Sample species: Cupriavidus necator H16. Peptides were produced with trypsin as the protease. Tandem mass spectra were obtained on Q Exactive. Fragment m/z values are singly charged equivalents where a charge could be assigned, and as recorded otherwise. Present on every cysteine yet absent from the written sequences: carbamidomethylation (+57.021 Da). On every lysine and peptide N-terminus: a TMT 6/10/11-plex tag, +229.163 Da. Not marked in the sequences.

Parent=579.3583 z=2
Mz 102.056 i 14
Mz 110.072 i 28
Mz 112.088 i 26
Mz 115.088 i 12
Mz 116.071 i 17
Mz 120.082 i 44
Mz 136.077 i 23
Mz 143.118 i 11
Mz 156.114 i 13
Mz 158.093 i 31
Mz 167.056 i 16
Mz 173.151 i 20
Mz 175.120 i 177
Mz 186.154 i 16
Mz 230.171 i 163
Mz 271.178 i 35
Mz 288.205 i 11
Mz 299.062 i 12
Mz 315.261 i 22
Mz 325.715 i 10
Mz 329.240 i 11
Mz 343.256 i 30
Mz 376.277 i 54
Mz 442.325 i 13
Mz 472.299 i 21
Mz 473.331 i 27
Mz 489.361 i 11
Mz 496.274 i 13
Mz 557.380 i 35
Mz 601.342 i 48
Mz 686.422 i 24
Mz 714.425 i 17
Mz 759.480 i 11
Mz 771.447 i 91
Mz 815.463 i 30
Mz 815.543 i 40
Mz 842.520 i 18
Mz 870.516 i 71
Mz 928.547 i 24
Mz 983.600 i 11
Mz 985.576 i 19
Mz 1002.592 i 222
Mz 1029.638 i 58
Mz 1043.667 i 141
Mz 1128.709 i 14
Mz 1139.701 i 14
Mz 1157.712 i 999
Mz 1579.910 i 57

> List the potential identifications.
LEEIGVIR (0.99)

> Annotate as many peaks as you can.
{"y_1": 175.120, "y_2": 288.205, "y_5": 557.380, "y_6": 686.422, "y_7": 815.463, "b_1": 343.256, "b_2": 472.299, "b_3": 601.342, "b_4": 714.425, "b_5": 771.447, "b_6": 870.516, "b_7": 983.600, "y_1-NH3": 158.093, "y_2-NH3": 271.178, "a_1": 315.261, "a_6": 842.520, "p": 1157.712, "imm E": 102.056, "imm R-NH3": 112.088, "whole tag": 230.171}

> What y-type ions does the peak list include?
y1, y2, y5, y6 and y7.

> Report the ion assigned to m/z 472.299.
The peak at m/z 472.299 is the ion b_2, which here means the first 2 residues (LE), charge 1+.

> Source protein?
Lrp/AsnC family transcriptional regulator (H16_A3530, Q0K5Y2), residues 46 to 53.